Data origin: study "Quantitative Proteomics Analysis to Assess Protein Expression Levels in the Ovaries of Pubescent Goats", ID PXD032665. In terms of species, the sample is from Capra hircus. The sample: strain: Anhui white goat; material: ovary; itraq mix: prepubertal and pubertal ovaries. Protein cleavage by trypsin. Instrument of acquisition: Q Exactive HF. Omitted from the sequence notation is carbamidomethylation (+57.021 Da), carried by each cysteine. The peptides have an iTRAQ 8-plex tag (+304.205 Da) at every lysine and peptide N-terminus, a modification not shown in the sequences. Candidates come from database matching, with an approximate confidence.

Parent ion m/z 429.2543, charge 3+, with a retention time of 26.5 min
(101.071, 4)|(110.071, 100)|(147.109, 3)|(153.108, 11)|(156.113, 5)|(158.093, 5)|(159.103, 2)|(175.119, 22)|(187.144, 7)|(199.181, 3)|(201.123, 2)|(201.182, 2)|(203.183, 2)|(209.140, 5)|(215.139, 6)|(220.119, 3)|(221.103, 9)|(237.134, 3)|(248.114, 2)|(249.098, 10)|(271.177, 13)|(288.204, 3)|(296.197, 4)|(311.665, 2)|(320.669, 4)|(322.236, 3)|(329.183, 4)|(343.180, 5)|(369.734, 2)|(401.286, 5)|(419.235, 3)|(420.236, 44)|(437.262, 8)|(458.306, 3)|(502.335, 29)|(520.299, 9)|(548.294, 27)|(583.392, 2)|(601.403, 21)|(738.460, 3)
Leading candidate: DQHVTIIR
Confidence: 99%
Modified residues: only the fixed ones; Formula: C49[13C]7H96N17[15N]O16; Precursor mass error: -3.6 ppm; Cleavages seen: 7 of 7; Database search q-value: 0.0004; Precursor neutral mass: 1284.741 Da
Interpreted peaks:
immonium Q	101.071
immonium H	110.071
y1-NH3+	158.093
y1+	175.119
int. TI-CO	187.144
int. VT	201.123
int. HV-CO	209.140
int. TI	215.139
int. HV	237.134
y2-NH3+	271.177
y2+	288.204
b3++	343.180
y6++	369.734
y3+	401.286
b1+	420.236
y4+	502.335
a2+	520.299
b2+	548.294
y5-H2O+	583.392
y5+	601.403
y6+	738.460